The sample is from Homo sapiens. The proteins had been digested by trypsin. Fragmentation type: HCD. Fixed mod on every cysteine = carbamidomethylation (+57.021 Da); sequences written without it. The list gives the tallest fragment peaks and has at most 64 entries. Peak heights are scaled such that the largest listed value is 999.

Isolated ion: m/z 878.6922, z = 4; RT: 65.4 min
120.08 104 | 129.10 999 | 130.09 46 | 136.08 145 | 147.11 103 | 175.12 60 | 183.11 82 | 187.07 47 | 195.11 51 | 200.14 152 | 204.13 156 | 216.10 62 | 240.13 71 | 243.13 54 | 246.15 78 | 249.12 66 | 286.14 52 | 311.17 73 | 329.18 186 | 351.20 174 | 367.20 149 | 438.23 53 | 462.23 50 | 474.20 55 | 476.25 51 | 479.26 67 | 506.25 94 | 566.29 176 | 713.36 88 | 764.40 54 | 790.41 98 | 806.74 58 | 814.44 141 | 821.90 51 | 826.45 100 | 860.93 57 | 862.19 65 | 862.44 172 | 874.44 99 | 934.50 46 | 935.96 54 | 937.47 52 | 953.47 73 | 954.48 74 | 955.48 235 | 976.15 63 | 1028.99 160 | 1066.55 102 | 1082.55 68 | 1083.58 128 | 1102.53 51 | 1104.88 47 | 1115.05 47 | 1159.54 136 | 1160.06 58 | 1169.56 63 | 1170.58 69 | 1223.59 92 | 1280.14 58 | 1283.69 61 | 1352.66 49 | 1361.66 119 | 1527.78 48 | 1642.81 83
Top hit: AKEFTNVYIKNFGEEVDDESLKELFSQFGK
Confidence in the match: 99%
Could also be: none close
Formula: C160H239N37O52; Calculated mass: 3510.7195 Da; Bond coverage: 23 of 29; From protein: Polyadenylate-binding protein 4 (PABPC4, Q13310); Residues: 187-216
Annotation:
120.08 104 [immonium F] | 129.10 999 [y1-H2O+] | 130.09 46 [y1-NH3+] | 136.08 145 [immonium Y] | 147.11 103 [y1+] | 175.12 60 [unassigned] | 183.11 82 [b2-NH3+] | 187.07 47 [int GE] | 195.11 51 [unassigned] | 200.14 152 [b2+] | 204.13 156 [y2+] | 216.10 62 [int TN] | 240.13 71 [y4++] | 243.13 54 [int EL] | 246.15 78 [unassigned] | 249.12 66 [int FT] | 286.14 52 [unassigned] | 311.17 73 [b3-H2O+] | 329.18 186 [b3+] | 351.20 174 [y3+] | 367.20 149 [unassigned] | 438.23 53 [unassigned] | 462.23 50 [y4-NH3+] | 474.20 55 [unassigned] | 476.25 51 [b4+] | 479.26 67 [y4+] | 506.25 94 [unassigned] | 566.29 176 [y5+] | 713.36 88 [y6+] | 764.40 54 [y13++] | 790.41 98 [b7+] | 806.74 58 [unassigned] | 814.44 141 [unassigned] | 821.90 51 [y14++] | 826.45 100 [y7+] | 860.93 57 [y29++++] | 862.19 65 [unassigned] | 862.44 172 [y15-H2O++] | 874.44 99 [precursor-NH3++++] | 934.50 46 [unassigned] | 935.96 54 [y16++] | 937.47 52 [y8-H2O+] | 953.47 73 [b8+] | 954.48 74 [unassigned] | 955.48 235 [y8+] | 976.15 63 [unassigned] | 1028.99 160 [y18++] | 1066.55 102 [b9+] | 1082.55 68 [unassigned] | 1083.58 128 [y9+] | 1102.53 51 [y19++] | 1104.88 47 [y28+++] | 1115.05 47 [unassigned] | 1159.54 136 [y20++] | 1160.06 58 [unassigned] | 1169.56 63 [unassigned] | 1170.58 69 [unassigned] | 1223.59 92 [y21++] | 1280.14 58 [y22++] | 1283.69 61 [y11+] | 1352.66 49 [y23-H2O++] | 1361.66 119 [y23++] | 1527.78 48 [y13+] | 1642.81 83 [y14+]